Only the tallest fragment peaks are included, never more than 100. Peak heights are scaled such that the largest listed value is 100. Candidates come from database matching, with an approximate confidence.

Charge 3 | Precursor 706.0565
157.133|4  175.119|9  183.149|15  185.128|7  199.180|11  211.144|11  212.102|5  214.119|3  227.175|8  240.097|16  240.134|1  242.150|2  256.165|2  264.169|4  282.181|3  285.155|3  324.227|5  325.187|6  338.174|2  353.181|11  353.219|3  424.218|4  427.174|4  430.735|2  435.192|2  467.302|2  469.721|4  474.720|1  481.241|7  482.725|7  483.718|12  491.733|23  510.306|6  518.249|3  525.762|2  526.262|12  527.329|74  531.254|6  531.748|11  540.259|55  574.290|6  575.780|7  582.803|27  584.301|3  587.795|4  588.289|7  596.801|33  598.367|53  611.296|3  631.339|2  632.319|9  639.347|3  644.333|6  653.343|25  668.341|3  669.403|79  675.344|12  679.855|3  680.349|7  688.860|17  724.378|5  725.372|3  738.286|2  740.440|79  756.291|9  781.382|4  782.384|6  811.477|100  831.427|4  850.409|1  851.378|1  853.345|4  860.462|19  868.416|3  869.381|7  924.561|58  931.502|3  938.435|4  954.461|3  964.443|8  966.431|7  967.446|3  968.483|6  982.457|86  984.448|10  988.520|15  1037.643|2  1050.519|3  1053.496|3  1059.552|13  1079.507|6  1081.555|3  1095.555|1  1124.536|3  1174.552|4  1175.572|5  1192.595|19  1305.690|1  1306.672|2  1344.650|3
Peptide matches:
- LLSGGHDSTNPLLAAAAPLAAR 98%
PTMs: none | Theoretical neutral mass: 2115.1437 Da | Matched intensity: 74% | Backbone bonds with an ion: 11 of 21 | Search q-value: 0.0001 | Order taken from the database: S3-T9, P18-A21
Fragment assignments: 175.12 = y(1)+, 527.33 = y(5)+, 264.17 = y(5)++, 598.37 = y(6)+, 669.40 = y(7)+, 740.44 = y(8)+, 811.48 = y(9)+, 924.56 = y(10)+, 1037.64 = y(11)+, 227.18 = b(2)+, 868.42 = b(9)+, 982.46 = b(10)+, 491.73 = b(10)++, 1079.51 = b(11)+, 540.26 = b(11)++, 1192.60 = b(12)+, 596.80 = b(12)++, 653.34 = b(13)++, 688.86 = b(14)++, 724.38 = b(15)++, 510.31 = y(5)-NH3+, 353.22 = b(4)-H2O+, 850.41 = b(9)-H2O+, 964.44 = b(10)-H2O+, 482.73 = b(10)-H2O++, 531.25 = b(11)-H2O++, 531.75 = b(11)-NH3++, 1175.57 = b(12)-NH3+, 587.80 = b(12)-H2O++, 588.29 = b(12)-NH3++, 644.33 = b(13)-H2O++, 679.86 = b(14)-H2O++, 199.18 = a(2)+, 954.46 = a(10)+, 157.13 = int LA-CO, 183.15 = int PL-CO, 185.13 = int LA, 211.14 = int PL, 212.10 = int NP, 214.12 = int AAA, 240.13 = int AAP, 256.17 = int LAA, 282.18 = int APL, 285.16 = int AAAA, 324.23 = int PLL, 325.19 = int NPL

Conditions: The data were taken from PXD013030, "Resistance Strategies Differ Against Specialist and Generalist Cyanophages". The proteins had been digested by trypsin. Instrument: Q Exactive (fragmentation by HCD).